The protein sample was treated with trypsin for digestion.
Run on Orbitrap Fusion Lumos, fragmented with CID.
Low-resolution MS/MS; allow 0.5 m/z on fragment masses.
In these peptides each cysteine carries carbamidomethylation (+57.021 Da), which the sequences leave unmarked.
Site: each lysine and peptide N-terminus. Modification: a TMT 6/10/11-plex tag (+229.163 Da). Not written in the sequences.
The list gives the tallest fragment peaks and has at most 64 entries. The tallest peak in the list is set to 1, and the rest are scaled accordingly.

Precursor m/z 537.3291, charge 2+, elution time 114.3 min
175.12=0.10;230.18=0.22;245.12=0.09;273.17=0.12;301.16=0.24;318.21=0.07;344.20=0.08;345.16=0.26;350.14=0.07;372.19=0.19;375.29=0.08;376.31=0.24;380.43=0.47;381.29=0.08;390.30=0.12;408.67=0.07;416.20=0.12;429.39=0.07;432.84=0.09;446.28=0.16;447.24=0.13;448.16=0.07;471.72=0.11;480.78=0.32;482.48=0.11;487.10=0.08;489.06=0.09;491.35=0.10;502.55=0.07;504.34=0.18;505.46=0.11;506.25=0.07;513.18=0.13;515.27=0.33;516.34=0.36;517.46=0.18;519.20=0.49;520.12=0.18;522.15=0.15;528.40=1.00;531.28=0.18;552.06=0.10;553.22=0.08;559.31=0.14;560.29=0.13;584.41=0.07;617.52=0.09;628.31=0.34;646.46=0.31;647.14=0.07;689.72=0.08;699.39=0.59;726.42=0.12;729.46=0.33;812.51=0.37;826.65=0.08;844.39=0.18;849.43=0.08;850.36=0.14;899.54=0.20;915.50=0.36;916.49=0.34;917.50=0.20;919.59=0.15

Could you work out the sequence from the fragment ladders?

At charge 2+, a precursor m/z of 537.3291 gives a neutral mass of 1072.644 Da.

y ladder, starting at 19.018 for water plus a proton, read from the C-terminus:
y1 175.12: +156.10 = R
y3 375.29: +200.17 = a gap that may be A + E, or L/I + S, or T + V (this step gives no order)
y4 446.28: +70.99 = A
y5 559.31: +113.03 = L/I
y7 729.46: +170.15 = a gap that may be A + V, or G + L/I (this step gives no order)
Between the last y ion and the whole peptide (MH+): 344.19 = D with the terminal +229.16

We read the b series from the N-terminus, starting from a proton (1.007):
b1 345.16: +344.15 = D with the terminal +229.16
b2 416.20: +71.04 = A
b3 515.27: +99.07 = V
b4 628.31: +113.04 = L/I
b5 699.39: +71.08 = A
b6 812.51: +113.12 = L/I
b7 899.54: +87.03 = S
Difference between MH+ less water and the last b ion: 156.10 = R

With a calculated mass of 1072.644 Da, DAVIAISR is the matched peptide. Note that the steps do not separate L from I.

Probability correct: 99%
Assignments:
175.12: y1
245.12: y2-NH3
345.16: b1
375.29: y3
416.20: b2
446.28: y4
515.27: b3
528.40: prec-H2O 2+
559.31: y5
628.31: b4
699.39: b5
729.46: y7
812.51: b6
899.54: b7